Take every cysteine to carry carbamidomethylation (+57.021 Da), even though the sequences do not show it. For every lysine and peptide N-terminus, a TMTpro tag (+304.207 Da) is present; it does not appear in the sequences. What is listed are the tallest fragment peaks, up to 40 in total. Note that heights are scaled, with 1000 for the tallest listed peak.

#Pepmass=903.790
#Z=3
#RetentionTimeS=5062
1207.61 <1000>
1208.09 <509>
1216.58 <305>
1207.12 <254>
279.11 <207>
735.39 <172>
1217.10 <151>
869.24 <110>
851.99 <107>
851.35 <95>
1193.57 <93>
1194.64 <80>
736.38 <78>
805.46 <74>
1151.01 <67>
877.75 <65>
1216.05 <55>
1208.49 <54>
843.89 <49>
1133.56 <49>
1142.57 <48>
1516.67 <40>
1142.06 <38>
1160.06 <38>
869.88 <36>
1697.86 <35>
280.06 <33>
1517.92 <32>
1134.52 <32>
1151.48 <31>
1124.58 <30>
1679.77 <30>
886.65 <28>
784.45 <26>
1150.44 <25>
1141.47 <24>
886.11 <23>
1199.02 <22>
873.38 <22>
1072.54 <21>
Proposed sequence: TETVPVSDPASQPQWTSTTLPY
Confidence: 60%
Not ruled out: something else (prob. 40%)
Interpreted peaks: 279.11: y2 | 1193.57: y10 | 735.39: b4 | 1133.56: b8 | 1516.67: b12 | 1160.06: b19^2+ | 1216.58: b20^2+ | 1207.61: b20-H2O^2+ | 736.38: b4 13C | 1134.52: b8 13C | 1194.64: y10 13C

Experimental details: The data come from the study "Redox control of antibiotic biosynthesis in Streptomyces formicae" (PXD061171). The sample comes from Streptomyces formicae. The sample: material: whole-cell biomass; medium: SFM agar; time: 5 days growth. The protease here was trypsin. Acquired on Orbitrap Eclipse with CID. MS2 resolution: low (0.5 m/z tolerance).